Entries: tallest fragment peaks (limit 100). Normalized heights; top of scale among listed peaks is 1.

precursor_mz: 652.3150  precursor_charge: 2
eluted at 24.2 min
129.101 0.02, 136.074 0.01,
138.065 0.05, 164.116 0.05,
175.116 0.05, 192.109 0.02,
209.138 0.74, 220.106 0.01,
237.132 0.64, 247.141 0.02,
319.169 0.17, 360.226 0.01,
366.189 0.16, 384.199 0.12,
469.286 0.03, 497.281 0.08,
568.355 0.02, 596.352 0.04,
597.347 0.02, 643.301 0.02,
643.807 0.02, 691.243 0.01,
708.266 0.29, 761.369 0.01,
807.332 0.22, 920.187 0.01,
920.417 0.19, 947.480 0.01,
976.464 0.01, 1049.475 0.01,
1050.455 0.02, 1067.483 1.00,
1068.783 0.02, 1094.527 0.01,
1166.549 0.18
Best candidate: HVFLVGGC(cam)DGSR
Posterior probability: 99%
Alternatives: -
Error: +1.2 ppm
Stretches of unproven order: G6-D9, G10-S11
Annotation: 1067.483 -> y10, 209.138 -> a2, 237.132 -> b2, 708.266 -> y7, 807.332 -> y8, 920.417 -> y9, 1166.549 -> y11, 319.169 -> y3, 366.189 -> b3-H2O, 384.199 -> b3, 497.281 -> b4, 175.116 -> y1, 596.352 -> b5, 469.286 -> a4, 1050.455 -> y10-NH3, 643.807 -> precursor-H2O^2+ isotope, 643.301 -> precursor-H2O^2+, 568.355 -> a5, 247.141 -> internal-VF, 1049.475 -> y10-H2O, 691.243 -> y7-NH3, 360.226 -> internal-VFL

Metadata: Protease for the digest: trypsin. MS instrument: Orbitrap Exploris 480 | fragmentation: HCD.